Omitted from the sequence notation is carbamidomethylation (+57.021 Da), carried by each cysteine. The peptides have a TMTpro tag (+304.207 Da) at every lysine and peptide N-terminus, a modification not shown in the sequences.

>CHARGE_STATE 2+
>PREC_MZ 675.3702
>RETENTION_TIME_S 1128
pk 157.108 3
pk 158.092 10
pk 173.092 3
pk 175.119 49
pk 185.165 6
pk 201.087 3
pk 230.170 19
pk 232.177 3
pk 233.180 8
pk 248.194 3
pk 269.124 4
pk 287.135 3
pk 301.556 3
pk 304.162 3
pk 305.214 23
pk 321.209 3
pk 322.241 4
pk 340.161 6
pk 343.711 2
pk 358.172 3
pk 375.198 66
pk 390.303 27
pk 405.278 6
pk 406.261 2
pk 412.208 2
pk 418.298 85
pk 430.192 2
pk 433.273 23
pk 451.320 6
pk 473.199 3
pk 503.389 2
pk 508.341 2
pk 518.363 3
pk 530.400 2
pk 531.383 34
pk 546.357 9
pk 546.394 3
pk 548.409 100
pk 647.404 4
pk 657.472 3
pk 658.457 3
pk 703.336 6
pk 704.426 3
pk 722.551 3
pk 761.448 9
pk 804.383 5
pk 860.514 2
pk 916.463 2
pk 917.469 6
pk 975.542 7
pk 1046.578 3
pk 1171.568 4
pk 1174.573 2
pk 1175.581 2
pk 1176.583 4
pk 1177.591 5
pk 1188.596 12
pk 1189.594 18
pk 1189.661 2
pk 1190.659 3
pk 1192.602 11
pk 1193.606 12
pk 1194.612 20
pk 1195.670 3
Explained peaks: 157.11 = y1-H2O; 158.09 = y1-NH3; 175.12 = y1; 287.14 = y2-NH3; 304.16 = y2; 305.21 = tag ion; 358.17 = y3-NH3; 375.20 = y3; 405.28 = a1; 433.27 = b1; 473.20 = y4-NH3; 518.36 = a2; 546.36 = b2; 647.40 = b3; 703.34 = y7; 704.43 = b4; 761.45 = b5; 804.38 = y8; 860.51 = b6; 917.47 = y9; 975.54 = b7; 1046.58 = b8
Suggested sequence: QLTGGVDAER
Match probability: 99%
Formula: C50[13C]7H97N15[15N]2O20
Calculated monoisotopic mass: 1348.7271 Da
Intensity explained: 36%
Cleavages seen: 9 of 9
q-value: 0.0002
Precursor neutral mass: 1348.726 Da
Residues the ladder does not order: none

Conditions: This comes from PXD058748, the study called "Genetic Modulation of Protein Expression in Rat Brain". Taxon: Rattus norvegicus. The sample: material: whole brain. Protease: trypsin. Acquired on Orbitrap Fusion with HCD.